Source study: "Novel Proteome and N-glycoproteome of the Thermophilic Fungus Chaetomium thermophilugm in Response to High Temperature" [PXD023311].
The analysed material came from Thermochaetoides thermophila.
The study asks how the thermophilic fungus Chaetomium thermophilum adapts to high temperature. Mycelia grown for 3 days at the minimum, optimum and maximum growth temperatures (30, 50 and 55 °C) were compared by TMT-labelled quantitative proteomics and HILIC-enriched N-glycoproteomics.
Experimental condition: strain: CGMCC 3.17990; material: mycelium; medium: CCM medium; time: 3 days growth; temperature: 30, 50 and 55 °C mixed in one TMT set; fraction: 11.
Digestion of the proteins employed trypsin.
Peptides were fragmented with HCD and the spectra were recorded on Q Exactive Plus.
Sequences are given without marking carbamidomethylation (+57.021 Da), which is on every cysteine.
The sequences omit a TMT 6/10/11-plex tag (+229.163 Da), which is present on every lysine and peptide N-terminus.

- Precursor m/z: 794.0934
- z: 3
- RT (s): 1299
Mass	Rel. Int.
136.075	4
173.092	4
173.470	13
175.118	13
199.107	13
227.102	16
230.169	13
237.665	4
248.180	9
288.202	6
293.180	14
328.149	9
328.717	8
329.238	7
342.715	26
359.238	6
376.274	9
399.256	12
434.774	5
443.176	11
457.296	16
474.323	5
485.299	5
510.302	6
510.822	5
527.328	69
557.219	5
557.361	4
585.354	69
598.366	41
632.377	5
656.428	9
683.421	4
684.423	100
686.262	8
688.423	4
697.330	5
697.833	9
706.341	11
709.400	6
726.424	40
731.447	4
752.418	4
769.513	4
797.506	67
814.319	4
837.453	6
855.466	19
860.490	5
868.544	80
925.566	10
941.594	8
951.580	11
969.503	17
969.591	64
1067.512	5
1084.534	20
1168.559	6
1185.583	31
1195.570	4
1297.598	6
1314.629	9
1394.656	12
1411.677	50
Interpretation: VQQVLATPETDNEQAPAALR
Est. probability: 99%
PTMs: only the fixed ones
Precursor error: -0.6 ppm
Matched intensity: 85%
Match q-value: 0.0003
From protein: Glutathione synthetase (CTHT_0023990, G0S540)
Location: 331-350
Precursor neutral mass: 2379.258 Da
Order taken from the database: P16-A17
Fragment assignments:
175.118: y1
288.202: y2
359.238: y3
527.328: y5
598.366: y6
726.424: y7
855.466: y8
969.503: y9
1084.534: y10
1185.583: y11
1314.629: y12
1411.677: y13
706.341: y13(2+)
329.238: b1
457.296: b2
585.354: b3
684.423: b4
797.506: b5
868.544: b6
969.591: b7
510.302: y5-NH3
709.400: y7-NH3
837.453: y8-H2O
1067.512: y10-NH3
1168.559: y11-NH3
1297.598: y12-NH3
1394.656: y13-NH3
697.330: y13-H2O(2+)
697.833: y13-NH3(2+)
951.580: b7-H2O
557.361: a3
656.428: a4
769.513: a5
941.594: a7
173.092: int AT
199.107: int TP
227.102: int PE
328.149: int TPE
443.176: int PETD
557.219: int PETDN
686.262: int PETDNE
230.169: whole tag